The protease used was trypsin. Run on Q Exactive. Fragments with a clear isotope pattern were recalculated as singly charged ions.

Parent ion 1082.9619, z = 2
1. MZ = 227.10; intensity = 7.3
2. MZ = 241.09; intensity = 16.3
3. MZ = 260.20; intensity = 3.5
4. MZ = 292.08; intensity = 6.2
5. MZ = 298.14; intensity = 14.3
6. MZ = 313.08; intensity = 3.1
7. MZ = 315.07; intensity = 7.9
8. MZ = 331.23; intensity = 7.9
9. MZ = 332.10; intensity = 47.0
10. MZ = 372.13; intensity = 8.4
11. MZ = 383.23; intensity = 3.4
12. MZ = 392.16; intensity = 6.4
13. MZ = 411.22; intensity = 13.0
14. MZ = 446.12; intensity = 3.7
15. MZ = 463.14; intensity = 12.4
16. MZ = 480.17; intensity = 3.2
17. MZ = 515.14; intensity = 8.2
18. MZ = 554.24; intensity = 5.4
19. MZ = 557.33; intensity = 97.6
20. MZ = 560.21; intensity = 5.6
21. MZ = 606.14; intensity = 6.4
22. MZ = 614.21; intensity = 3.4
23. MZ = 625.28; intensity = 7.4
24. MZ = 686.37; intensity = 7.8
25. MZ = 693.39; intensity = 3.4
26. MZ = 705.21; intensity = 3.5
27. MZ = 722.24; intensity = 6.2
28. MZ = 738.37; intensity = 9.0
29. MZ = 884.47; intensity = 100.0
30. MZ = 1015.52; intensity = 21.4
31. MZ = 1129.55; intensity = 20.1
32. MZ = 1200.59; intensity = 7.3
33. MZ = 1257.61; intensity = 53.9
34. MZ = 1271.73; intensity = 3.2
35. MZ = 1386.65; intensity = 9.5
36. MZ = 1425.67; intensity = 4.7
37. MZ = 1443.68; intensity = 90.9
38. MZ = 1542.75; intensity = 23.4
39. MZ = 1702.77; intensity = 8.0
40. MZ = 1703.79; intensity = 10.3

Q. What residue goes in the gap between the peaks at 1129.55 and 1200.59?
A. The peaks are 71.04 apart, matching alanine (A) with residue mass 71.04.

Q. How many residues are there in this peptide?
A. Its length is 20 residues.

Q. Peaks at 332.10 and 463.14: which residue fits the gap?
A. It works out to 131.04, which fits methionine (M) (residue mass 131.04).

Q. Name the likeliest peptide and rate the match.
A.
- NGC[Carbamidomethyl]MC[Carbamidomethyl]VGEGANMPTEPEAIK: almost certain

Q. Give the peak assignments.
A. 260.20 -> y2 | 331.23 -> y3 | 557.33 -> y5 | 686.37 -> y6 | 884.47 -> y8 | 1015.52 -> y9 | 1129.55 -> y10 | 1200.59 -> y11 | 1257.61 -> y12 | 1386.65 -> y13 | 1443.68 -> y14 | 1542.75 -> y15 | 1702.77 -> y16 | 332.10 -> b3 | 463.14 -> b4 | 722.24 -> b6 | 1425.67 -> y14-H2O | 315.07 -> b3-NH3 | 446.12 -> b4-NH3 | 606.14 -> b5-NH3 | 705.21 -> b6-NH3 | 227.10 -> int. EP | 292.08 -> int. C[Carbamidomethyl]M | 298.14 -> int. PEA | 411.22 -> int. PEAI | 554.24 -> int. PTEPE | 625.28 -> int. PTEPEA

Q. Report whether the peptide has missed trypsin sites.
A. Missed sites: 0.

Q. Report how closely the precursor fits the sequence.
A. Expected m/z 1082.9601; deviation +1.6 ppm.

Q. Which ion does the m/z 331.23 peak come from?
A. It is y3 at m/z 331.23: the last 3 residues (AIK), charge 1+.

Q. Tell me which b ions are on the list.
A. b3, b4 and b6.